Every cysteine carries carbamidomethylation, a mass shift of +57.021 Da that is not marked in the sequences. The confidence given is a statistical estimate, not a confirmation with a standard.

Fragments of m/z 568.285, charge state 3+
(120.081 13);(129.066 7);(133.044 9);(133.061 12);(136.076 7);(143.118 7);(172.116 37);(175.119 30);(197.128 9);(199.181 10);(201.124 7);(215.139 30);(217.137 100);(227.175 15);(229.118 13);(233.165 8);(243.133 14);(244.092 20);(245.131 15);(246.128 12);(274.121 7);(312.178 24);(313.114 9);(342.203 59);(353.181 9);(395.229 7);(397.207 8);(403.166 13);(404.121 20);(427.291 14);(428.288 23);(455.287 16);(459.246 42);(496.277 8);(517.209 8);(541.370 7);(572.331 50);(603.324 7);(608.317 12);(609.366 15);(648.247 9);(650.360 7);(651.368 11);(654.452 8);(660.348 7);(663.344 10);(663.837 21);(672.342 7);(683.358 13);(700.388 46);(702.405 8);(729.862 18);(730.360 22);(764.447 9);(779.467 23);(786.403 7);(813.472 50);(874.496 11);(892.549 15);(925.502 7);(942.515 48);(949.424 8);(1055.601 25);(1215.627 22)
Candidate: MLDQCLELQLFHR - secure, 99%
Modified residues: only the fixed ones
Formula: C74H119N21O21S2
Monoisotopic mass: 1701.8331 Da
From protein: Spectrin alpha chain, non-erythrocytic 1 (SPTAN1, Q13813)
Order not fixed by the main ion series: none
Ion assignments:
120.08,F immonium
133.04,C(cam) immonium
175.12,y1
201.12,internal LD-CO
215.14,internal LE-CO
217.14,a2
229.12,internal LD
243.13,internal LE
244.09,internal DQ
245.13,b2
246.13,internal CL-CO
274.12,internal CL
312.18,y2
403.17,internal CLE
404.12,internal DQC
459.25,y3
517.21,internal LDQC
572.33,y4
608.32,y9 2+
648.25,b5
663.34,y10-H2O 2+
663.84,y10-NH3 2+
672.34,y10 2+
683.36,y5-NH3
700.39,y5
729.86,y11 2+
730.36,y11 2+ M+1
786.40,y12 2+
813.47,y6
942.52,y7
1055.60,y8
1215.63,y9

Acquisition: The biological material was derived from Homo sapiens. Recorded for this sample: run type: fraction series; strain: Hep3B; material: cells; health: hepatocellular carcinoma; method: Q Exactive, data-dependent LC-MS/MS; fraction: fraction 13. Precursors were fragmented using HCD.